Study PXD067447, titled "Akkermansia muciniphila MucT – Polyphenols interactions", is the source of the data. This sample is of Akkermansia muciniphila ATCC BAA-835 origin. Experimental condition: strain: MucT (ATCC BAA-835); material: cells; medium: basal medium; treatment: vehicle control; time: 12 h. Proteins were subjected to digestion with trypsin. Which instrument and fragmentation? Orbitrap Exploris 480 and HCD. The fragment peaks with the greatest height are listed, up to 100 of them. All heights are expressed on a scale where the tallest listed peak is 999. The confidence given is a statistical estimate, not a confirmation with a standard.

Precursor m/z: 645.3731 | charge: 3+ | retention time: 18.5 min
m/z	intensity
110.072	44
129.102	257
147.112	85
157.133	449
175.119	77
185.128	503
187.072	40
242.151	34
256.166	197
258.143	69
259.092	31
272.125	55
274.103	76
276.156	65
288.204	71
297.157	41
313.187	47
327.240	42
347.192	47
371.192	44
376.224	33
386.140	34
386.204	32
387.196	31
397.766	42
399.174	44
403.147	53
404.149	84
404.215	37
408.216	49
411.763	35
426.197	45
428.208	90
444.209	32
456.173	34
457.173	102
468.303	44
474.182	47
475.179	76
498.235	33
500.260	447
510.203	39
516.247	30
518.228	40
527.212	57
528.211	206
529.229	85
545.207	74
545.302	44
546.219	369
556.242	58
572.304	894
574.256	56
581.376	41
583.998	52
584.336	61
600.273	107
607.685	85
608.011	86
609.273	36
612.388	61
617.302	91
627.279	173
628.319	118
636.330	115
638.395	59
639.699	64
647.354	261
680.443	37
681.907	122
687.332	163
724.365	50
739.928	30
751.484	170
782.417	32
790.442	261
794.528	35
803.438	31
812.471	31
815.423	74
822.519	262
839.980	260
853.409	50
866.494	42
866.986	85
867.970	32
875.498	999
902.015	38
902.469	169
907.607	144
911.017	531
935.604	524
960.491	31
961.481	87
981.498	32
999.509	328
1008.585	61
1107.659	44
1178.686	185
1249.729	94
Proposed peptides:
  LAAVTRPLLPSKDPAQEK: 99%
PTMs: none
Elemental formula: C86H148N24O26
Theoretical neutral mass: 1933.0997 Da
Error: -1.1 ppm
Intensity explained: 63%
Protein match: Uncharacterized protein (Amuc_0464, B2UNJ0)
Position in protein: 170-187
Precursor neutral mass: 1933.097 Da
Ion assignments: 147.112 [y1 +K]; 276.156 [y2 +E]; 404.215 [y3 +Q]; 572.304 [y5 +PA]; 687.332 [y6 +D]; 815.423 [y7 +K]; 408.216 [y7 2+]; 902.469 [y8 +S]; 999.509 [y9 +P]; 500.260 [y9 2+]; 739.928 [y13 2+]; 790.442 [y14 2+ +T]; 839.980 [y15 2+ +V]; 875.498 [y16 2+ +A]; 583.998 [y16 3+]; 911.017 [y17 2+ +A]; 185.128 [b2 +LA]; 256.166 [b3 +A]; 612.388 [b6 +VTR]; 822.519 [b8 +PL]; 411.763 [b8 2+]; 935.604 [b9 +L]; 468.303 [b9 2+]; 681.907 [b13 2+]; 129.102 [y1-H2O]; 258.143 [y2-H2O]; 386.204 [y3-H2O]; 981.498 [y9-H2O]; 866.494 [y16-H2O 2+]; 866.986 [y16-NH3 2+]; 902.015 [y17-H2O 2+]; 157.133 [a2]; 794.528 [a8]; 907.607 [a9]; 639.699 [precursor-NH3 3+]; 242.151 [int(AAV)]; 297.157 [int(PAQ)]; 313.187 [int(PSK)]; 426.197 [int(PAQE)]; 584.336 [y16 3+ isotope]